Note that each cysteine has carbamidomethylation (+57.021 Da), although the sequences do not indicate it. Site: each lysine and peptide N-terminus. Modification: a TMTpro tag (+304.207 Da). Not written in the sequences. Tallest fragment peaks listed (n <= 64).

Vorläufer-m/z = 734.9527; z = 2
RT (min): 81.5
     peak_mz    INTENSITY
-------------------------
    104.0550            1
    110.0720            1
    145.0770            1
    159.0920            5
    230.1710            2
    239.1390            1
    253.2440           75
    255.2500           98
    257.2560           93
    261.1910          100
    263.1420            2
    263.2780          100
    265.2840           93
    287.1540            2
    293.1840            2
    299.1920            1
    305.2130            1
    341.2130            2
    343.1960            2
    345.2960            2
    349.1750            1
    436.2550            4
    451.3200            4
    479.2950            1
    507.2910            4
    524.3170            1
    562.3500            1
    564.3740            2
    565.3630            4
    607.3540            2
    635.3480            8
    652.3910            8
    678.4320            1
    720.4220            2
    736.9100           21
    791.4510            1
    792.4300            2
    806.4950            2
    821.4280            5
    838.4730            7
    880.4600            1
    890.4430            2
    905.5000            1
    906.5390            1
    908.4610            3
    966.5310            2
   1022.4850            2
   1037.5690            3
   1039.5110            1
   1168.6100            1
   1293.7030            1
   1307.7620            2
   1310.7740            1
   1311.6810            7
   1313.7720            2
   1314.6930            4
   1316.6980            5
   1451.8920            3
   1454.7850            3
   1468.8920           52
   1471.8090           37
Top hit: SGLTGANLK
Estimated probability: 45%
Other contenders: SGLTGANIK (15%); none of these (40%)
The sequence fits with Ile and with Leu.
Observed mass: 1467.891 Da
Peak assignments for the leading candidate:
- parent, 1468.8920
- y1, 451.3200
- y5, 806.4950
- b5, 720.4220
- whole tag, 305.2130
- b7, 905.5000
- b6, 791.4510
- b3, 562.3500

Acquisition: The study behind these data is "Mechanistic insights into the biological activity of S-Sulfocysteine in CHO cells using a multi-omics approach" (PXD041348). The biological source of the sample is Cricetulus griseus. The enzyme used for digestion was trypsin. What were the spectra measured on? timsTOF Pro.